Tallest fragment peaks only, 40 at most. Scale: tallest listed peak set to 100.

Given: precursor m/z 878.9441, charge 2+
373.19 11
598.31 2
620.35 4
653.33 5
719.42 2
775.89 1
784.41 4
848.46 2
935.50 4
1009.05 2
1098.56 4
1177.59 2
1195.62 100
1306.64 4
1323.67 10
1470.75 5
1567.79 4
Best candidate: STPFQPYSEVFGIQR at M+1
Match probability: 90%
Molecular formula: C81H118N20O24; Calculated monoisotopic mass: 1754.8628 Da; Bonds covered: 9 of 14; Measured neutral mass: 1755.874 Da (M+1 peak); Stretches of unproven order: S1-T2, F11-R15
What each peak is:
373.19 11 int PFQ
598.31 2 y10++
620.35 4 y5
653.33 5 y11-H2O++
719.42 2 y6
775.89 1 y13-NH3++
784.41 4 y13++
848.46 2 y7
935.50 4 y8
1009.05 2 ?
1098.56 4 y9
1177.59 2 y10-H2O
1195.62 100 y10
1306.64 4 y11-NH3
1323.67 10 y11
1470.75 5 y12
1567.79 4 y13

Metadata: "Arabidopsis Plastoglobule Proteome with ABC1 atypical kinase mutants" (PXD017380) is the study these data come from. The sample is from Arabidopsis thaliana. Conditions of this sample: strain: Col-0; time: 2.5 weeks growth; medium: soil, 16 hour photoperiod. The digestion used trypsin. The experiment used Q Exactive as its mass spectrometer.